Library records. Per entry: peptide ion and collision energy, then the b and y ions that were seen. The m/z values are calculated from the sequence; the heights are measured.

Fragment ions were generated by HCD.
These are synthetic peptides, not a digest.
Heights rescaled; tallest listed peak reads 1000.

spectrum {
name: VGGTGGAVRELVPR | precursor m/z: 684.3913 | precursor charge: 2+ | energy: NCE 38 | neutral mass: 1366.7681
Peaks
157.10=170 b2 | 175.12=620 y1 | 214.12=170 b3 |
272.17=1000 y2 | 315.17=30 b4 | 371.24=150 y3 |
434.77=30 y7(2+) | 442.73=60 b10(2+) | 470.29=40 y8(2+) |
484.32=320 y4 | 498.80=40 y9(2+) | 500.25=40 b7 |
527.31=90 y10(2+) | 577.84=50 y11(2+) | 599.31=20 b8 |
606.35=90 y12(2+) | 613.37=220 y5 | 634.86=130 y13(2+) |
755.42=90 b9 | 884.46=240 b10 | 997.54=290 b11 |
1053.62=30 y10 | 1096.61=600 b12 | 1193.66=60 b13 |
1211.69=210 y12
}

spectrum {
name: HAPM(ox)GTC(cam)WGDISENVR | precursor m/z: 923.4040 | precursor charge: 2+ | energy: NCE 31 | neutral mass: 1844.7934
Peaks
175.12=70 y1 | 209.10=820 b2 | 388.23=60 y3 |
453.19=20 b4 | 517.27=20 y4 | 604.30=100 y5 |
618.28=20 y10(2+) | 717.39=240 y6 | 819.36=1000 y14(2+) |
832.42=50 y7 | 854.87=100 y15(2+) | 889.44=220 y8 |
1075.52=130 y9 | 1235.55=130 y10 | 1637.70=90 y14
}

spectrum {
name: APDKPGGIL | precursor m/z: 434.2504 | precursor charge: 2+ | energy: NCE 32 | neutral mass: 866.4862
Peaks
132.10=490 y1 | 169.10=120 b2 | 245.19=40 y2 |
284.12=50 b3 | 312.16=20 b7(2+) | 398.73=1000 y8(2+) |
412.22=60 b4 | 456.28=490 y5 | 584.38=170 y6 |
623.31=260 b7 | 699.40=560 y7 | 736.40=180 b8 |
796.46=200 y8
}